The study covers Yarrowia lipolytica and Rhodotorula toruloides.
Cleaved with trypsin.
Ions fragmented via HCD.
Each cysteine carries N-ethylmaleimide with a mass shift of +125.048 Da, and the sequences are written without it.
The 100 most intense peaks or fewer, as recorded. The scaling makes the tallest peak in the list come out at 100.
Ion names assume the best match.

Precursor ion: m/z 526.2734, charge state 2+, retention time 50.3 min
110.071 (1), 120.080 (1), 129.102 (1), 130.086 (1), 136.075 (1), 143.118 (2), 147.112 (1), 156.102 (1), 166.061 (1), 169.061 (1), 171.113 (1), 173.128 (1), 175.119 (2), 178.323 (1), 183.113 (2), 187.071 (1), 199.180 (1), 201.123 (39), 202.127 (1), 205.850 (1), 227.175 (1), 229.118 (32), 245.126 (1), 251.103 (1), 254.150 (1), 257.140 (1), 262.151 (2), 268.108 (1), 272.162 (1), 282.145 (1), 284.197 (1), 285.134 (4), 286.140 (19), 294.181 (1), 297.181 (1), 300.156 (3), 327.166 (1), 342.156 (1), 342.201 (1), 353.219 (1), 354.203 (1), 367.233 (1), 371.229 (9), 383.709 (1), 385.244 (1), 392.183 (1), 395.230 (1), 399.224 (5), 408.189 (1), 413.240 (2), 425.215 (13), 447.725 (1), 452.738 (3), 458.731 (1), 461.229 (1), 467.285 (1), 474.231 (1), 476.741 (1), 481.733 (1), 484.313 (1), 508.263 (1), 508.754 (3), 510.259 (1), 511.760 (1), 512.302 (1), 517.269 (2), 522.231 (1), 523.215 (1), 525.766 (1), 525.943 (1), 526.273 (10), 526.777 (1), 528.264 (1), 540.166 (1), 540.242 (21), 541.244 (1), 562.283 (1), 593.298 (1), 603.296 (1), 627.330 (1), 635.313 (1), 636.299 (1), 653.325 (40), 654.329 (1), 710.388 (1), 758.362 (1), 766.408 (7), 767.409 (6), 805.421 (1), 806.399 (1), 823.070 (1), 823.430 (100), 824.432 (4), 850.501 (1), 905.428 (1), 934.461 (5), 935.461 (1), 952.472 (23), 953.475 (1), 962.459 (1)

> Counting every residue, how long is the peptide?
The peptide is 9 residues long.

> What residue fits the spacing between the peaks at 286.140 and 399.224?
Gap of 113.084 observed, consistent with residue mass 113.084 for leucine or isoleucine (L/I).

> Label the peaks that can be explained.
136.075 immonium Y, 143.118 int. GL-CO, 169.061 int. EG-H2O, 171.113 int. GL, 175.119 y1, 187.071 int. EG, 199.180 int. LL-CO, 201.123 a2, 202.127 a2 iso1, 227.175 int. LL, 229.118 b2, 245.126 y2-NH3, 251.103 int. YS, 262.151 y2, 282.145 int. EGL-H2O, 284.197 int. GLL, 286.140 b3, 300.156 int. EGL, 327.166 y5^2, 342.201 int. LLD, 371.229 a4, 383.709 y6^2, 392.183 int. LDY, 399.224 b4, 408.189 y3-NH3, 413.240 int. EGLL, 425.215 y3, 476.741 y8^2, 484.313 a5, 512.302 b5, 517.269 prec-H2O^2, 522.231 y4-H2O, 523.215 y4-NH3, 526.273 prec^2, 526.777 prec^2 iso1, 540.242 y4, 541.244 y4 iso1, 627.330 b6, 635.313 y5-H2O, 636.299 y5-NH3, 653.325 y5, 654.329 y5 iso1, 766.408 y6, 767.409 y6 iso1, 805.421 y7-H2O, 806.399 y7-NH3, 823.430 y7, 824.432 y7 iso1, 934.461 y8-H2O, 935.461 y8-H2O iso1, 952.472 y8, 953.475 y8 iso1

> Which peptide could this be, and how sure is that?
VEGLLDYSR [0.99]

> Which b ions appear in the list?
b2, b3, b4, b5 and b6.

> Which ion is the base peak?
Ion y7 is the peak at m/z 823.430: the last 7 residues (GLLDYSR), charge 1+.

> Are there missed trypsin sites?
The peptide contains none.